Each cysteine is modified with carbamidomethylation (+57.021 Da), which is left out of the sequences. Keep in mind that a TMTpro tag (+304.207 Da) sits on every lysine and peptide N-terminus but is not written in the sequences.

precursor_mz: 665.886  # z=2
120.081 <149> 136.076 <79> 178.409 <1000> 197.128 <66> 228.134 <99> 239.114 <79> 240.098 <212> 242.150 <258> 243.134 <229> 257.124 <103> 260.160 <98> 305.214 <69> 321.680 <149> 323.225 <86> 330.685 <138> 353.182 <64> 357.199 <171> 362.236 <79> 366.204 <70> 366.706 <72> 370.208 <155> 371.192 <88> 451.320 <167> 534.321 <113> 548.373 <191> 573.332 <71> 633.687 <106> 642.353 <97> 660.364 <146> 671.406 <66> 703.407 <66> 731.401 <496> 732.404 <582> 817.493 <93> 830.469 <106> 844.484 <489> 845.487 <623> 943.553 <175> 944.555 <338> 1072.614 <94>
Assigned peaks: 260.160 (y2+ +QL); 671.406 (y6+); 362.236 (b1+ +G); 573.332 (b3+ +PN); 660.364 (b4+ +S); 731.401 (b5+ +A); 844.484 (b6+ +L); 943.553 (b7+ +V); 242.150 (y2-H2O+); 243.134 (y2-NH3+); 370.208 (y3-H2O+); 371.192 (y3-NH3+); 642.353 (b4-H2O+); 703.407 (a5+); 305.214 (cleaved tag)
Top hit: GPNSALVQQL
Conf.: high
Elemental formula: C52[13C]7H100N14[15N]2O18
Monoisotopic mass: 1329.7577 Da
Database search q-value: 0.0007
Source protein: Serine/threonine-protein phosphatase 6 regulatory subunit 3 (PPP6R3, Q5H9R7)
Position in protein: 475-484
Taxon: Homo sapiens
Precursor neutral mass: 1329.757 Da
Peptide ends: one end was not made by the enzyme

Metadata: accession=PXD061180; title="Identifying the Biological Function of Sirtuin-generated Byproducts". Species of origin: Homo sapiens. Recorded for this sample: strain: HCT116; material: cell lysate; extract: soluble fraction after 48-58 °C heat gradient; multiplexed treatments: water control, O-acetyl-ADP-ribose, ADP-ribose, nicotinamide, NAD, AMP (1 mM each). Protein cleavage by trypsin. Spectra were acquired by HCD fragmentation; the instrument was Orbitrap Fusion Lumos.